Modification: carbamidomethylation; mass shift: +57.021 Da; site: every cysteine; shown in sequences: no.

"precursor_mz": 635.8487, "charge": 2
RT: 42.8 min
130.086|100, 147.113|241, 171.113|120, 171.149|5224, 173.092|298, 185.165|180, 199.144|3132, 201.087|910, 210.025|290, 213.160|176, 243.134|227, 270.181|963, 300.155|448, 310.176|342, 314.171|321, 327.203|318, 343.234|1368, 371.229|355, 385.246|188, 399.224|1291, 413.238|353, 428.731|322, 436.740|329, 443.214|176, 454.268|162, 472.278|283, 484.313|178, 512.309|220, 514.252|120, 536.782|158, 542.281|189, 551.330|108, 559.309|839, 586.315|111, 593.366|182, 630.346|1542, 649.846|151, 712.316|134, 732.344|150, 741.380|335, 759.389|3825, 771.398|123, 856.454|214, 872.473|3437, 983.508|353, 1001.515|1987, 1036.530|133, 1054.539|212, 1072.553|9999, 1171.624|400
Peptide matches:
  VVAEIEASEPVK [99%]
Chemical formula: C56H95N13O20 | Cleavages seen: 10 of 11 | From protein: DNA-directed RNA polymerase subunit alpha (rpoA, Q3ZZP6) | Species: Dehalococcoides mccartyi | Neutral mass: 1269.683 Da
Interpreted peaks: 147.113 = y1 +K, 343.234 = y3 +PV, 472.278 = y4 +E, 559.309 = y5 +S, 630.346 = y6 +A, 759.389 = y7 +E, 872.473 = y8 +I, 436.740 = y8++, 1001.515 = y9 +E, 1072.553 = y10 +A, 536.782 = y10++, 1171.624 = y11 +V, 586.315 = y11++, 199.144 = b2 +VV, 270.181 = b3 +A, 399.224 = b4 +E, 512.309 = b5 +I, 130.086 = y1-NH3, 454.268 = y4-H2O, 542.281 = y5-NH3, 741.380 = y7-H2O, 983.508 = y9-H2O, 1054.539 = y10-H2O, 171.149 = a2, 371.229 = a4, 484.313 = a5, 171.113 = int. VA, 173.092 = int. AE-CO, 201.087 = int. AE, 243.134 = int. EI, 300.155 = int. VAE, 314.171 = int. AEI, 413.238 = int. VAEI, 443.214 = int. AEIE

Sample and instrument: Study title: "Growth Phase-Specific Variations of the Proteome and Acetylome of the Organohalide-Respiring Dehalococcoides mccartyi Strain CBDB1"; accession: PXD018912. Origin (species): Dehalococcoides mccartyi CBDB1. The sample: strain: CBDB1; material: cells; medium: carbonate-buffered synthetic medium with acetate, hydrogen and 1,2,3-trichlorobenzene. The digesting enzyme was trypsin.